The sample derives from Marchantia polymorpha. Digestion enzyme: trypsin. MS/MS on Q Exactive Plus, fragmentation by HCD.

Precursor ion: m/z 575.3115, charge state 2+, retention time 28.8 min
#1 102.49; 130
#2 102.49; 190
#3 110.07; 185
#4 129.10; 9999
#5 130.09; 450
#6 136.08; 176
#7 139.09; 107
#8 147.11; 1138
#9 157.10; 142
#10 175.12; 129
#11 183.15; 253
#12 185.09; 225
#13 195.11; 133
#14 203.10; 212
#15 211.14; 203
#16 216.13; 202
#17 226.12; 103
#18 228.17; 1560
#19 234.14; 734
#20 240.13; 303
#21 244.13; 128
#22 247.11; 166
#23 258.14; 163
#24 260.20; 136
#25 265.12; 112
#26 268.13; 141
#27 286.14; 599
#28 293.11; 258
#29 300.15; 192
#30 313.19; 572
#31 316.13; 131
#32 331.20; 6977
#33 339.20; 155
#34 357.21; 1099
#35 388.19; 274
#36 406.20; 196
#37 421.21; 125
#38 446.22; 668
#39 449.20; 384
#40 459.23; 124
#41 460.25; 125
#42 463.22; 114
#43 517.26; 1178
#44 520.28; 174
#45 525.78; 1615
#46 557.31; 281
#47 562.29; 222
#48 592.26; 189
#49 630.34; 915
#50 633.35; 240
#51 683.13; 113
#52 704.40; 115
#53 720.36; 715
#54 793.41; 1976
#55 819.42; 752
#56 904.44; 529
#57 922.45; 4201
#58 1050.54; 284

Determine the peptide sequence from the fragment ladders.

The precursor ion (m/z 575.3115, charge 2+) has a neutral mass of 1148.608 Da.

Reading the y ions from the C-terminus, with water plus a proton (19.018) as the start:
y1 147.11: +128.09 = K
y2 234.14: +87.03 = S
y3 331.20: +97.06 = P
y4 446.22: +115.02 = D
y5 517.26: +71.04 = A
y6 630.34: +113.08 = L/I
y7 793.41: +163.07 = Y
y8 922.45: +129.04 = E
y9 1050.54: +128.09 = K
What is left from the last y ion to MH+: 99.08 = V

b series read N-terminus first; origin at a proton (1.007):
b2 228.17: +227.16 = possibly K + V
b3 357.21: +129.04 = E
b4 520.28: +163.07 = Y
b5 633.35: +113.07 = L/I
b6 704.40: +71.05 = A
b7 819.42: +115.02 = D
The whole peptide (MH+ - H2O) lies 312.19 above the last b ion, matching tentatively R + R

VKEYLADPSK, calculated mass 1148.608 Da, is the peptide that was matched. Telling L from I takes more than these masses.

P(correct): 99%
Fragment annotation: 129.10 = y1-H2O, 331.20 = y3, 922.45 = y8, 793.41 = y7, 525.78 = y9++, 228.17 = b2, 517.26 = y5, 147.11 = y1, 357.21 = b3, 630.34 = y6, 819.42 = b7, 234.14 = y2, 446.22 = y4, 313.19 = y3-H2O, 904.44 = y8-H2O, 130.09 = y1-NH3, 240.13 = int KE-H2O, 1050.54 = y9, 388.19 = int EYL-H2O, 293.11 = int EY, 633.35 = b5, 185.09 = int PS, 211.14 = b2-NH3, 216.13 = y2-H2O, 406.20 = int EYL, 300.15 = int LAD, 136.08 = immonium Y, 520.28 = b4, 258.14 = int KE, 339.20 = b3-H2O, 157.10 = int PS-CO, 421.21 = int KEY, 704.40 = b6, 463.22 = int YLAD, 265.12 = int EY-CO